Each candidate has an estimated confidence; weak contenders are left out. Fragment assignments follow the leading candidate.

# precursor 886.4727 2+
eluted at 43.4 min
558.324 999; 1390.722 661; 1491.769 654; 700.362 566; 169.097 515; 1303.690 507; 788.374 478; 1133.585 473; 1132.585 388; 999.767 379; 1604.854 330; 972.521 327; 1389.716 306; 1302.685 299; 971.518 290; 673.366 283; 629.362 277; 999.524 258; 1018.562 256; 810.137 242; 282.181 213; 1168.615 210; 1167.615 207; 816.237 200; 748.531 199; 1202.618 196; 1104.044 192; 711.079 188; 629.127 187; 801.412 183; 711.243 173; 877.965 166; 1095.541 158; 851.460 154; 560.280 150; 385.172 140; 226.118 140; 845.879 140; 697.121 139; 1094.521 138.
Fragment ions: 558.324 y5, 169.097 b2, 1133.585 y11 isotope, 1132.585 y11, 1389.716 y14, 1302.685 y13, 629.362 y6, 282.181 b3, 877.965 prec-NH3^2
Leading candidate: APLTSGIDSSTLAPSNLK, probability 0.90
Mods: none | Theoretical neutral mass: 1770.9363 Da | Mass error: -3.1 ppm | Explained intensity: 30% | Source protein: Zinc finger protein 217 (ZNF217, O75362) | Protein positions: 802-819 | Residues whose order the peaks leave open: A1-P2, G6-I7, D8-L12, P14-K18

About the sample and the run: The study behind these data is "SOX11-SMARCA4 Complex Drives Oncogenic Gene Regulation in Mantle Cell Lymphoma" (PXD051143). Taxonomy: Homo sapiens. The sample: strain: JVM2; material: nuclear protein extract; genotype: BioID2-SOX11 fusion; treatment: doxycycline 0.1 ug/mL and biotin 50 uM; time: 24 h; extract: streptavidin pull-down of biotinylated proteins. The proteins had been digested by trypsin. MS instrument: Orbitrap Fusion Lumos | fragmentation: HCD.